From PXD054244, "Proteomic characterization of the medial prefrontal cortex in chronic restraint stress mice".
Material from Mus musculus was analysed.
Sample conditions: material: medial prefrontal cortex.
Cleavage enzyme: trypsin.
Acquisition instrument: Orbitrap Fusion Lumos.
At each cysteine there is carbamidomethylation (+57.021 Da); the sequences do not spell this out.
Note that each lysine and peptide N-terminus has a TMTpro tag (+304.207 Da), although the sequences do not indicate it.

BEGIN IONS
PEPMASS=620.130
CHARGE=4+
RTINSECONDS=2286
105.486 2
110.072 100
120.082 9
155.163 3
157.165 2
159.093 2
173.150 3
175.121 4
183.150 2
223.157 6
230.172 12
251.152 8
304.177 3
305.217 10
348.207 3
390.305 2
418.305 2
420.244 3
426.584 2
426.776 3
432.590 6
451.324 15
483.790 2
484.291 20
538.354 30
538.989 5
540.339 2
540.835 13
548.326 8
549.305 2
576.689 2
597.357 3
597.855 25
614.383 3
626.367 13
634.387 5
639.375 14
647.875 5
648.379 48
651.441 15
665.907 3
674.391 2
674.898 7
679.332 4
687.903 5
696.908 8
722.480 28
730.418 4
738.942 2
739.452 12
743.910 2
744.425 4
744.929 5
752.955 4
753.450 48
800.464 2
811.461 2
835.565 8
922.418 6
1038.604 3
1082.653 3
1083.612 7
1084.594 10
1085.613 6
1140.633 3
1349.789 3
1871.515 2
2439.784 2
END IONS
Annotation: y1 +K = 451.324, y2 +S = 538.354, y3 +I = 651.441, y4 +A = 722.480, y5 +L = 835.565, b1 +D = 420.244, b2 2+ +K = 426.776, b3 2+ +D = 484.291, b4 2+ +L = 540.835, b5 2+ +N = 597.855, b6 2+ +T = 648.379, b7 2+ +P = 696.908, b8 2+ +L = 753.450, b9 3+ +H = 548.326, b6-H2O 2+ = 639.375, b7-H2O 2+ = 687.903, b8-NH3 2+ = 744.929, int. LH-CO = 223.157, int. LH = 251.152, int. PLH = 348.207, immonium H = 110.072, intact tag = 305.217
Candidates, best first:
1. DKDLNTPLHLAISK (99%)
Modifications: only the fixed ones; Monoisotopic mass: 2476.4835 Da; Matched intensity: 69%; Bonds covered: 13 of 13; Source protein: Serine/threonine-protein phosphatase 6 regulatory ankyrin repeat subunit B (Ankrd44, B2RXR6); Measured neutral mass: 2476.491 Da